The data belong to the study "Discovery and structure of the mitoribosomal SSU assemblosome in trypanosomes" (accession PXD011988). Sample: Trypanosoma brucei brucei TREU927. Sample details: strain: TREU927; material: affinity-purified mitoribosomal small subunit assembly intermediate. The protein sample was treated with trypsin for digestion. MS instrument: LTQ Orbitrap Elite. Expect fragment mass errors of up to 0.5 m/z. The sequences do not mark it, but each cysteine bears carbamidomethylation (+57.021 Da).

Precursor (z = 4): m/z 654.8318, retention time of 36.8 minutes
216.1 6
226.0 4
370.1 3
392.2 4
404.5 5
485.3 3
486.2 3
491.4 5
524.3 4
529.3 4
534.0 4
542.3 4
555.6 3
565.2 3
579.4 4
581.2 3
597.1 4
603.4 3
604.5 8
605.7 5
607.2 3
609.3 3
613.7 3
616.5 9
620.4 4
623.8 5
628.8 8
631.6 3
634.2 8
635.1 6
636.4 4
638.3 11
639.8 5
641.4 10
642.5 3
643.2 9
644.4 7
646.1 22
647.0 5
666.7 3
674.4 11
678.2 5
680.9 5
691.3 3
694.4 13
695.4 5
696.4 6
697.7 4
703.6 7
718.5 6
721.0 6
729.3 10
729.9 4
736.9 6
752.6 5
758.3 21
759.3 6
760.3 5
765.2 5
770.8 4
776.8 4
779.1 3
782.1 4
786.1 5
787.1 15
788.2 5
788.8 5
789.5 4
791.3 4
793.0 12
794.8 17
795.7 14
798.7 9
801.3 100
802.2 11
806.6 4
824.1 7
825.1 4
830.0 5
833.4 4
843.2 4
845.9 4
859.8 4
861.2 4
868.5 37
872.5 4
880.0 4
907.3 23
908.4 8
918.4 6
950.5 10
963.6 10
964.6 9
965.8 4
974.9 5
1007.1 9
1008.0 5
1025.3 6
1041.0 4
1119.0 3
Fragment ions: 674.4 = y13^2+; 758.3 = y23^3+; 801.3 = y24^3+ +E; 216.1 = b2 +SQ; 1007.1 = b20^2+; 604.5 = y6 or y18-H2O^3+; 950.5 = b19^2+ or y19^2+
Potential peptides: {"SQEAEGDAAASHN[Deamidated]HIGPLLILGSEAK": "likely", "SQEAEGDAAASHNHIGPLLILGSEAK isolated at M+1": "long shot"}
Either deamidation, or the instrument picked a heavier isotope.
Precursor neutral mass: 2615.298 Da